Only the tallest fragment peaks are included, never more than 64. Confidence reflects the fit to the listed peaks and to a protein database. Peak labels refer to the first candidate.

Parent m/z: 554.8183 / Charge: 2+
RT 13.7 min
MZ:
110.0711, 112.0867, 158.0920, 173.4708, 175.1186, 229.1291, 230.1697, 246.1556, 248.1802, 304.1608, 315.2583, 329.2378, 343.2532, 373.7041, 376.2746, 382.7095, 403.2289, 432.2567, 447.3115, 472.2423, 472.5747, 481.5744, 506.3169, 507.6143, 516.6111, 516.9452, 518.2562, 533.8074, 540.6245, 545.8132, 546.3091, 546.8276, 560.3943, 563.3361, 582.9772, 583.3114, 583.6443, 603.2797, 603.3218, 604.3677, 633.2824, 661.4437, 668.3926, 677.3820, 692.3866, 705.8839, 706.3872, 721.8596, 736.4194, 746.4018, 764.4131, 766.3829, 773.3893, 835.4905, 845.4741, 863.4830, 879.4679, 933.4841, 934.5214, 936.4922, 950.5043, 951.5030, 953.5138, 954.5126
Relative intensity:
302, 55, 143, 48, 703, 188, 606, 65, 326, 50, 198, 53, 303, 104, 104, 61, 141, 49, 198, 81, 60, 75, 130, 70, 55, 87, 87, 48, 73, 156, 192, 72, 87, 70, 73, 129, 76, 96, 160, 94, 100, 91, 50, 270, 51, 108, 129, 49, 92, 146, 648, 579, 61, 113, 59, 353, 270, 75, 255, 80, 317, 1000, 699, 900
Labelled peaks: 112.0867 [immonium R-NH3], 158.0920 [y1-NH3], 175.1186 [y1], 229.1291 [y2-NH3], 230.1697 [whole tag], 246.1556 [y2], 315.2583 [a1], 343.2532 [b1], 432.2567 [y4], 506.3169 [b2], 545.8132 [p-H2O²⁺], 563.3361 [b3], 603.3218 [y6], 677.3820 [b4], 736.4194 [a5], 746.4018 [b5-H2O], 764.4131 [b5], 766.3829 [y7], 835.4905 [a6], 845.4741 [b6-H2O], 863.4830 [b6], 934.5214 [b7]
Shortlist: {"(+229.16)-LYGNSVAR": "99%"}
PTMs: a TMT 6/10/11-plex tag on the N-terminus
Theoretical neutral mass: 1107.6239 Da
Matched intensity: 44%
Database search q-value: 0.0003
Order not shown by the fragments: none

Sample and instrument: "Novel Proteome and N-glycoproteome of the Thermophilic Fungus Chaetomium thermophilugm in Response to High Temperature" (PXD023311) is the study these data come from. Sample source (organism): Thermochaetoides thermophila. The proteins were cleaved with trypsin. Fragmentation by HCD; spectra measured on Q Exactive Plus.